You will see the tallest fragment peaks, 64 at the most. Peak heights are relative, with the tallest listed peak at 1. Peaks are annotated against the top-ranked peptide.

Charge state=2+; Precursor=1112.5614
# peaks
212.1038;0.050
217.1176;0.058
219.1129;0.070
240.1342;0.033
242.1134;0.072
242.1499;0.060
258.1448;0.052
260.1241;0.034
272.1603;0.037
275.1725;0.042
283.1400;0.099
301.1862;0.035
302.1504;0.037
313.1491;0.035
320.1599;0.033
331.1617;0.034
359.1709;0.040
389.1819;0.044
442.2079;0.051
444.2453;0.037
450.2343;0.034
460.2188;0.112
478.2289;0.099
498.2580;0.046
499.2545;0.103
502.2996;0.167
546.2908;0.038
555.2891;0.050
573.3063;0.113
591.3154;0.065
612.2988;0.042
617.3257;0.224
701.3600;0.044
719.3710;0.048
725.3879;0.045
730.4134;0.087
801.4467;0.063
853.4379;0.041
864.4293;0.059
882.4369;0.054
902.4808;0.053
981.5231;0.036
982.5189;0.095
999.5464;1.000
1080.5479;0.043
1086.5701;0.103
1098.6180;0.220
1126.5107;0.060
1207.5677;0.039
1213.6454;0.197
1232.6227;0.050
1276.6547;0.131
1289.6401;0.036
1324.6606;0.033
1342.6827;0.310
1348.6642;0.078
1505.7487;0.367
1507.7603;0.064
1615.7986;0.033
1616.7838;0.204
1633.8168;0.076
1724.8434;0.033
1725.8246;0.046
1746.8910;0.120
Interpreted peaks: 999.5464 -> y9, 1505.7487 -> y13, 1342.6827 -> y12, 617.3257 -> y5, 1098.6180 -> y10, 1616.7838 -> y14-17, 1213.6454 -> y11, 502.2996 -> y4, 1746.8910 -> y15, 573.3063 -> b6-18, 460.2188 -> b5-18, 478.2289 -> b5, 982.5189 -> y9-17, 730.4134 -> y6, 1633.8168 -> y14, 242.1134 -> ATS-18 internal, 219.1129 -> b2, 591.3154 -> b6, 801.4467 -> y7, 242.1499 -> LQ internal, 1126.5107 -> b10, 864.4293 -> b8-18, 882.4369 -> b8, 258.1448 -> y2-17, 719.3710 -> b7, 498.2580 -> PTAID internal, 389.1819 -> b4-18, 701.3600 -> b7-18, 275.1725 -> y2, 612.2988 -> PTAIDN internal, 1207.5677 -> b11-18, 302.1504 -> b3-18, 272.1603 -> SAL internal, 260.1241 -> ATS internal, 450.2343 -> a5, 331.1617 -> ATSA internal, 1615.7986 -> y14-18, 1324.6606 -> y12-18, 320.1599 -> b3
Call: FATSALQYEDVPTAIDNLQK
Confidence in the match: secure
Runners-up: none found
Molecular formula: C99H154N24O34 | Precursor mass error: +1.0 ppm | Intensity explained: 77% | Backbone bonds with an ion: 14 of 19 | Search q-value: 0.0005 | Protein: Vacuolar protein sorting-associated protein VTA1 homolog (NEMVEDRAFT_v1g94572, A7RV00) | Location: 243-262 | Observed mass: 2223.108 Da | Order not shown by the fragments: F1-A2, S4-A5, P12-T13, N17-L18, Q19-K20

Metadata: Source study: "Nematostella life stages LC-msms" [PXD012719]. In terms of species, the sample is from Nematostella vectensis. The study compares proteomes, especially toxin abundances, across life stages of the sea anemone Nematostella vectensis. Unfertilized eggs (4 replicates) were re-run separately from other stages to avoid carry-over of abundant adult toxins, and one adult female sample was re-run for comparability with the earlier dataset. Proteolysis: trypsin. Recorded on Q Exactive. Charge deconvolution was applied to those fragments whose charge was readable.